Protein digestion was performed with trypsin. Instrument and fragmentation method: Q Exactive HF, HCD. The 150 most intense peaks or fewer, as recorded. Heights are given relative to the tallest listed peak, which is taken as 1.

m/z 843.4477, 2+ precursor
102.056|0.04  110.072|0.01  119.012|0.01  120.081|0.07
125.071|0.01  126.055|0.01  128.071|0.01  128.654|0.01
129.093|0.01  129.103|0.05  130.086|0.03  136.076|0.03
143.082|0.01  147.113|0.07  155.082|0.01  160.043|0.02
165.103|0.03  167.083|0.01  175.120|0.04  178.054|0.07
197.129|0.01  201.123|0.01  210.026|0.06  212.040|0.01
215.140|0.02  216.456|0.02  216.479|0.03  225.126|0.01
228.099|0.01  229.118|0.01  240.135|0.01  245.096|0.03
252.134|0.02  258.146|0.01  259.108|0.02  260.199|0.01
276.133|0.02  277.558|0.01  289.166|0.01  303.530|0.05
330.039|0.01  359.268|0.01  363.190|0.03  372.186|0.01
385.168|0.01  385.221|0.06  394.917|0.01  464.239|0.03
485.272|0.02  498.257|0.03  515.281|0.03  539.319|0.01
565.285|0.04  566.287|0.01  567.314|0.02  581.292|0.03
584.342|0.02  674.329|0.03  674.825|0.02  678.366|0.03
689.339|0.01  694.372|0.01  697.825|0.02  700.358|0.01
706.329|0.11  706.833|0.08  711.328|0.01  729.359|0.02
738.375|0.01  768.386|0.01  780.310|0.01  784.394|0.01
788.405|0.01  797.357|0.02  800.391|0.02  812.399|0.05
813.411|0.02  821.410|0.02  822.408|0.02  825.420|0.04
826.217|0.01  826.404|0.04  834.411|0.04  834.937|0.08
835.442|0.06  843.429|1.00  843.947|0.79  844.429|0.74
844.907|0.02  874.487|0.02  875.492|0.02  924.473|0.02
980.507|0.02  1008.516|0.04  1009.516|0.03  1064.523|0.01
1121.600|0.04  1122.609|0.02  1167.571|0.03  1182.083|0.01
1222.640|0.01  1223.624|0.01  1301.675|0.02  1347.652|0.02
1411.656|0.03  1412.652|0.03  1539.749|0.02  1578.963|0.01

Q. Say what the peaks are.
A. 102.056 (imm E); 129.103 (y1-H2O); 130.086 (y1-NH3); 136.076 (imm Y); 147.113 (y1); 258.146 (y2-H2O); 363.190 (y3); 385.221 (b3); 464.239 (y4); 565.285 (y5); 566.287 (y5 13C); 678.366 (y6); 812.399 (b6); 834.937 (prec-NH3++); 835.442 (prec-NH3++ 13C); 874.487 (y8); 875.492 (y8 13C); 1008.516 (b8); 1009.516 (b8 13C); 1121.600 (b9); 1122.609 (b9 13C); 1222.640 (b10); 1301.675 (y11); 1539.749 (b13)

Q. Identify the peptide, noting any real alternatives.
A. RLDYYTPVLTTSEK
Conf.: near certain

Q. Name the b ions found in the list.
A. b3, b6, b8, b9, b10 and b13.

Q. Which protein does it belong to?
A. ABC transporter substrate-binding protein (KB449_15120, A0ABT6THI5, Cohnella hashimotonis), residues 244 to 257.

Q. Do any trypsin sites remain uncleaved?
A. Yes; the enzyme missed 1, after R1.

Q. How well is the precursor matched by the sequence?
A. Referenced to the computed m/z of 843.4409, the error is +8.1 ppm.